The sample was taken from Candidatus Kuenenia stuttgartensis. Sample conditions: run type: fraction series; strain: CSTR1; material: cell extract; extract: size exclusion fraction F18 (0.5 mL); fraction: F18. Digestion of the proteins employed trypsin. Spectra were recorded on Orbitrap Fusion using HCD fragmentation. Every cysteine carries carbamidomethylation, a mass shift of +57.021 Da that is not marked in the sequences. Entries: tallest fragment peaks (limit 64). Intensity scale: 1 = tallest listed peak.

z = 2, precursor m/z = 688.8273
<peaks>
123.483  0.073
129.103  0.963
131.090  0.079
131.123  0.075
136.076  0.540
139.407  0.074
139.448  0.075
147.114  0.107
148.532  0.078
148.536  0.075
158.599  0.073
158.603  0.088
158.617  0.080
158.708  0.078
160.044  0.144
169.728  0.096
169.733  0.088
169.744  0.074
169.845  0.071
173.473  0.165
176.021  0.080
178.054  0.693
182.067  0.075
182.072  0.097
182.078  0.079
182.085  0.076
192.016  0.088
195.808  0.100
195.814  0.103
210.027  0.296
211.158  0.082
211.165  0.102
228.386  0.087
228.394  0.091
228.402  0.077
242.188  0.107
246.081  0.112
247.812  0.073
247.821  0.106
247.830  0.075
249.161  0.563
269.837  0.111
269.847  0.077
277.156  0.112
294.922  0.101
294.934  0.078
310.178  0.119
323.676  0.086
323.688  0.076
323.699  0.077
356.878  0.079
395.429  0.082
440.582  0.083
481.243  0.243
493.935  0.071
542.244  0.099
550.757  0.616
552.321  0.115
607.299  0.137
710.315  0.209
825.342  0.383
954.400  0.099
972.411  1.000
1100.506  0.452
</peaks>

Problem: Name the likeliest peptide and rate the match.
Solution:
1. YLKFDNDGNYK (prob. 99%)

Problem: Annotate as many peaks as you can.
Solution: 147.114 (y1), 310.178 (y2), 481.243 (y4), 710.315 (y6), 825.342 (y7), 972.411 (y8), 1100.506 (y9), 550.757 (y9^2+), 607.299 (y10^2+), 277.156 (b2), 552.321 (b4), 129.103 (y1-18), 954.400 (y8-18), 542.244 (y9-17^2+), 249.161 (a2), 242.188 (internal LK), 136.076 (imm Y)

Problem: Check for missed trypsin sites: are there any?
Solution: 1 found, after K3.

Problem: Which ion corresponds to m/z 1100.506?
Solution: That peak, m/z 1100.506, is y9: the last 9 residues (KFDNDGNYK), charge 1+.

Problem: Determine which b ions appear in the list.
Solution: b2 and b4.